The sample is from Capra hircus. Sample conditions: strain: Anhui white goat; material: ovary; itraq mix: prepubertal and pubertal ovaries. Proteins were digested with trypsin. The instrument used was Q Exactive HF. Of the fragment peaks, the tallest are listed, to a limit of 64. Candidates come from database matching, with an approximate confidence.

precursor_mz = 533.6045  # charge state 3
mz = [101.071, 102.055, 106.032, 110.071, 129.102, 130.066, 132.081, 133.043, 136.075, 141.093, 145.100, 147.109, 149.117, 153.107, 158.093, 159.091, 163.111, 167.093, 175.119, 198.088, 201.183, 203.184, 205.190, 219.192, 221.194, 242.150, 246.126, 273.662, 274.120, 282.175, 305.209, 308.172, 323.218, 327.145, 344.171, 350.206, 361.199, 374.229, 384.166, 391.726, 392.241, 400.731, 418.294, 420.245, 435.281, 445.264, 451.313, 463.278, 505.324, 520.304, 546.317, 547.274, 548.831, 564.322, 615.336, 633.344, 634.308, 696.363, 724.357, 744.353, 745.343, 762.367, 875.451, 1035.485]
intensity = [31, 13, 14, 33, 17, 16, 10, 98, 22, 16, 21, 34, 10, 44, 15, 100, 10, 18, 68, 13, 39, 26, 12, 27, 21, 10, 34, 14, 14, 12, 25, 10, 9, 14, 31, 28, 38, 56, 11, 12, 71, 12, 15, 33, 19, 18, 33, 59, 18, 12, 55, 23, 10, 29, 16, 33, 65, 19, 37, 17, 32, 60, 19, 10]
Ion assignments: {"175.119": "y1 +R", "361.199": "y2 +W", "547.274": "y3 +W", "634.308": "y4 +S", "762.367": "y5 +Q", "875.451": "y6 +I", "1035.485": "y7 +C[+57.0215]", "392.241": "b1 +[+304.2054]-S", "463.278": "b2 +A", "564.322": "b3 +T", "724.357": "b4 +C[+57.0215]", "158.093": "y1-NH3", "344.171": "y2-NH3", "744.353": "y5-H2O", "745.343": "y5-NH3", "445.264": "b2-H2O", "546.317": "b3-H2O", "435.281": "a2", "696.363": "a4", "242.150": "internal-IQ", "246.126": "internal-C[+57.0215]I-CO", "274.120": "internal-C[+57.0215]I", "101.071": "imm Q", "133.043": "imm C(cam)", "159.091": "imm W", "305.209": "whole tag"}
Peptide candidates: {"[+304.2054]-SATC[+57.0215]IQSWWR": 0.99}
Modifications: an iTRAQ 8-plex tag on the N-terminus and carbamidomethylation on C4
Chemical formula: C64[13C]7H107N20[15N]O19S
Calculated monoisotopic mass: 1597.7978 Da
Bond coverage: 9 of 9
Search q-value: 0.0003